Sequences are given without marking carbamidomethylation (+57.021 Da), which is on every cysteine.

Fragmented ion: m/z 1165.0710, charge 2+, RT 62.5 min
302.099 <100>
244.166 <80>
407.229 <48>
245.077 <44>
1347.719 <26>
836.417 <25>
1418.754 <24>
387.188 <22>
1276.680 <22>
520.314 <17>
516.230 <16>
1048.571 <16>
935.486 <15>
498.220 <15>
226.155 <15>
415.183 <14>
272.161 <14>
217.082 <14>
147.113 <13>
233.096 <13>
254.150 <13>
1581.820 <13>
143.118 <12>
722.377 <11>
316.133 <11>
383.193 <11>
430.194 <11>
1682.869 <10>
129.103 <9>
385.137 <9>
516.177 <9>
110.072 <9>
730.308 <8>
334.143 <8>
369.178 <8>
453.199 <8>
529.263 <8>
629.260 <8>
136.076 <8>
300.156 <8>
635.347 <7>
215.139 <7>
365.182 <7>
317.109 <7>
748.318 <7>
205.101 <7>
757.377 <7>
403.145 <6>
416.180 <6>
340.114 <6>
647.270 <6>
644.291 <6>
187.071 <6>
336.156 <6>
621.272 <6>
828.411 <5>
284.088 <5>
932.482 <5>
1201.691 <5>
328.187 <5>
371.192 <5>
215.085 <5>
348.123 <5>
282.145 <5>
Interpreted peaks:
147.113  y(1)
244.166  y(2)
407.229  y(3)
520.314  y(4)
635.347  y(5)
722.377  y(6)
836.417  y(7)
935.486  y(8)
1048.571  y(9)
1276.680  y(11)
1347.719  y(12)
1418.754  y(13)
1581.820  y(14)
1682.869  y(15)
245.077  b(2)
302.099  b(3)
415.183  b(4)
516.230  b(5)
647.270  b(6)
748.318  b(7)
129.103  y(1)-H2O
226.155  y(2)-H2O
284.088  b(3)-H2O
498.220  b(5)-H2O
629.260  b(6)-H2O
730.308  b(7)-H2O
217.082  a(2)
387.188  a(4)
187.071  internal EG
205.101  internal TM-CO
215.085  internal TM-H2O
215.139  internal IT
233.096  internal TM
254.150  internal GIT-H2O
272.161  internal GIT
282.145  internal EGI-H2O
300.156  internal EGI
316.133  internal TMT-H2O
317.109  internal NSD
328.187  internal DLV
334.143  internal TMT
336.156  internal TYA
371.192  internal AAID
416.180  internal VNSD
430.194  internal NSDI
136.076  Imm-Y
Hits: {"DEGITMTYAAIDLVNSDIYPK": 0.99}
Modified residues: none; Elemental formula: C103H161N23O36S; Error: +3.4 ppm; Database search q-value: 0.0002; Order not fixed by the main ion series: D1-E2, I11-D12

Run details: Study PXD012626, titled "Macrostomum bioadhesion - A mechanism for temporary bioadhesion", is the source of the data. Organism of origin: Macrostomum lignano. Experimental condition: strain: DV1; material: tail tissue; extract: deglycosylated. Digestion was done with trypsin. Acquired on Q Exactive with HCD.